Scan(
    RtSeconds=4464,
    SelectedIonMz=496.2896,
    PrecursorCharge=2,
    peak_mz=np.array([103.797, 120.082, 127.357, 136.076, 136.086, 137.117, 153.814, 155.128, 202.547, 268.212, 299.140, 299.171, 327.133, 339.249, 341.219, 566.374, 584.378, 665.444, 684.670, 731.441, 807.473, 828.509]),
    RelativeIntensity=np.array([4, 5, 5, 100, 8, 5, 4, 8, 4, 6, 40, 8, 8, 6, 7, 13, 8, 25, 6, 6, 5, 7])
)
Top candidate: YYVLNALK[+8.0142] - high, 99%
Theoretical neutral mass: 990.5630 Da
Precursor error: +1.7 ppm
Matched intensity: 78%
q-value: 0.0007
Source protein: Pre-mRNA-processing-splicing factor 8 (PRPF8, Q6P2Q9)
Protein positions: 453-460
Protein's organism: Homo sapiens
Order not shown by the fragments: L4-N5
Annotated peaks:
136.076	immonium Y
137.117	y1-H2O
155.128	y1
268.212	y2
299.140	a2
299.171	LNA internal
327.133	b2
339.249	y3
566.374	y5
665.444	y6
828.509	y7

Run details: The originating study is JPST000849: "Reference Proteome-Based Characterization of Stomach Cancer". Derived from Homo sapiens. Proteolysis was carried out with trypsin. Instrument used: Q Exactive. Fragmentation used: HCD.